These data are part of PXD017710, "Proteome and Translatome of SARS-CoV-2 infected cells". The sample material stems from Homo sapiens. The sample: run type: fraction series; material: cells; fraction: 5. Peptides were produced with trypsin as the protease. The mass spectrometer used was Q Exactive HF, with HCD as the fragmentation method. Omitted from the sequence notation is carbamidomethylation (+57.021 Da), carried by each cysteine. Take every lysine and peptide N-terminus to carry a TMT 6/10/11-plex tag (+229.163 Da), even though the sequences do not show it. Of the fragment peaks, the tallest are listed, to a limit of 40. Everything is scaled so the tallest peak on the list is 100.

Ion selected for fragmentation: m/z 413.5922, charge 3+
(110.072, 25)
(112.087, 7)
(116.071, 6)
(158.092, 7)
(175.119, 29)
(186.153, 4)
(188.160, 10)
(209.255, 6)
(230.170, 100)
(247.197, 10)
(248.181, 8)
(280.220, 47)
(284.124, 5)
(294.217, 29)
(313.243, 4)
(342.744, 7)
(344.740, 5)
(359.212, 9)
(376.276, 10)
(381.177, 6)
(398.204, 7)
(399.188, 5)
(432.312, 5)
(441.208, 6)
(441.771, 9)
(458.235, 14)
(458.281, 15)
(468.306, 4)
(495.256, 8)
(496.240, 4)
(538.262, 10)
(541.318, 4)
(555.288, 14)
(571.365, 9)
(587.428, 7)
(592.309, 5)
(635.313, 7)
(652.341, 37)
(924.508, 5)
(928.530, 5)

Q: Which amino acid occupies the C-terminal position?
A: The residue is arginine (R).

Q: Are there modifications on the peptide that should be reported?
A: No modifications to list.

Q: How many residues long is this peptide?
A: Length: 7 residues.

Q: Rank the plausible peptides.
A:
1) KPPPGER (prob. 0.99)

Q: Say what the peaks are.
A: cleaved tag at 230.170; y6 at 652.341; b1^2 at 294.217; y1 at 175.119; y5 at 555.288; y4 at 458.235; y5-NH3 at 538.262; imm. R-NH3 at 112.087; y1-NH3 at 158.092; y6-NH3 at 635.313; b1 at 587.428; b2^2 at 342.744; y4-NH3 at 441.208; internal PPGE at 381.177; internal PGE at 284.124; b5^2 at 468.306

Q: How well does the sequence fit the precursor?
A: Compared with the calculated m/z (413.5922), the error amounts to -0.1 ppm.